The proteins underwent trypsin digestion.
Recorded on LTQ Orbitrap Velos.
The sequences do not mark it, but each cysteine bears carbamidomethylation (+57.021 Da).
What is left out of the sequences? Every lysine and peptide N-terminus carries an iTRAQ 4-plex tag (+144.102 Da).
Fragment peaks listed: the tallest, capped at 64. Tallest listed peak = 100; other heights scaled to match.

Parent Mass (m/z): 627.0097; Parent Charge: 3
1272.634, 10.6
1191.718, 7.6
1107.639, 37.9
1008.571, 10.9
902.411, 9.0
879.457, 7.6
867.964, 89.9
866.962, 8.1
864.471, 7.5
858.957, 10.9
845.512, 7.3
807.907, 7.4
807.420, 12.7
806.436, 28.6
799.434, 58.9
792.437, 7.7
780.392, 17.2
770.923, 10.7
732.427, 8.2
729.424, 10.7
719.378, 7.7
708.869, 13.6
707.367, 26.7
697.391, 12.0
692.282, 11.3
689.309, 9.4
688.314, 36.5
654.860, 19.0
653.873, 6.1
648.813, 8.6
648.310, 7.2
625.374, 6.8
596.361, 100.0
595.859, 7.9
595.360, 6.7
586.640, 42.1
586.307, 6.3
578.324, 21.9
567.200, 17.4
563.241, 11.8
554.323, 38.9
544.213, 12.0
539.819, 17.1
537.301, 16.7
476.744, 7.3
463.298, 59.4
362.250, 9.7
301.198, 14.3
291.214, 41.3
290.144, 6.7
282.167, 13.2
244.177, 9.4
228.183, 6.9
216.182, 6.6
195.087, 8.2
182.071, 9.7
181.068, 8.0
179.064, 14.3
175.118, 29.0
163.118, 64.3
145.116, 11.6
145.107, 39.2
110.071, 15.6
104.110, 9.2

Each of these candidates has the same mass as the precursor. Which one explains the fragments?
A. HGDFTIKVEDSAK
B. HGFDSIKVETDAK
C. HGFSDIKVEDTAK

Final answer: C, HGFSDIKVEDTAK.

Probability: 99%
Assigned peaks: 110.07: immonium H | 145.11: cleaved tag | 282.17: b1 | 291.21: y1 | 362.25: y2 | 463.30: y3 | 537.30: b7(2+) | 539.82: y7(2+) | 578.32: y4 | 596.36: y8(2+) | 653.87: y9(2+) | 688.31: b5 | 689.31: b5 M+1 | 697.39: y10(2+) | 707.37: y5 | 708.87: b10(2+) | 770.92: y11(2+) | 799.43: y12(2+) | 806.44: y6 | 1191.72: y8